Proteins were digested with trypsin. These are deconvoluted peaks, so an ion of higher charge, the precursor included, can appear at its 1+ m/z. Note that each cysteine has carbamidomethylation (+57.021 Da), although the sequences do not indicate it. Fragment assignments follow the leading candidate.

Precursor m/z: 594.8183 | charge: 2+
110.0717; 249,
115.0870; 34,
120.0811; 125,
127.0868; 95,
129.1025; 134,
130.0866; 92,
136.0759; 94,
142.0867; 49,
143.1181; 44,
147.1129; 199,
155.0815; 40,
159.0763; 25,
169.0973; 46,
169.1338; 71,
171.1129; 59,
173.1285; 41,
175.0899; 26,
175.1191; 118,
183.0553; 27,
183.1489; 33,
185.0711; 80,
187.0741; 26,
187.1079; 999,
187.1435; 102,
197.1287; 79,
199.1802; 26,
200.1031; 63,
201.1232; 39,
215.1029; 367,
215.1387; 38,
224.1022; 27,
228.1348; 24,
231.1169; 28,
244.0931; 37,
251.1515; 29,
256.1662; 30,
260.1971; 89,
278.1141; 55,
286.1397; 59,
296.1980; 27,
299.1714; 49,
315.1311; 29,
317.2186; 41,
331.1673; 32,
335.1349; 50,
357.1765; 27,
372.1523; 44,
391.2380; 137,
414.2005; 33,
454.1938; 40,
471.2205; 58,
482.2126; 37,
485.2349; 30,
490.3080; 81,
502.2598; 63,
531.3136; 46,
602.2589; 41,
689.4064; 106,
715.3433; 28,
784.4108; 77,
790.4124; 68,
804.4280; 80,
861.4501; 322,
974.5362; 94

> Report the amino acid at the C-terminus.
The residue is lysine (K).

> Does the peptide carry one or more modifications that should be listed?
Negative.

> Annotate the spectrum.
129.1025 y1-H2O, 130.0866 y1-NH3, 143.1181 internal-LG-CO, 147.1129 y1, 171.1129 internal-LG, 187.1079 a2, 200.1031 internal-AQ, 215.1029 b2, 228.1348 internal-QV, 231.1169 internal-VM, 244.0931 internal-GDA, 260.1971 y2, 286.1397 internal-LGD, 299.1714 internal-AQV, 315.1311 internal-DAQ, 357.1765 internal-LGDA, 372.1523 internal-GDAQ, 391.2380 y3, 414.2005 internal-DAQV, 490.3080 y4, 689.4064 y6, 804.4280 y7, 861.4501 y8, 974.5362 y9

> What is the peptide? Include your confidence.
  DVLGDAQVMLK | 99%

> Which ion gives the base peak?
Peak at m/z 187.1079, assigned a2: the first 2 residues (DV), charge 1+, minus CO.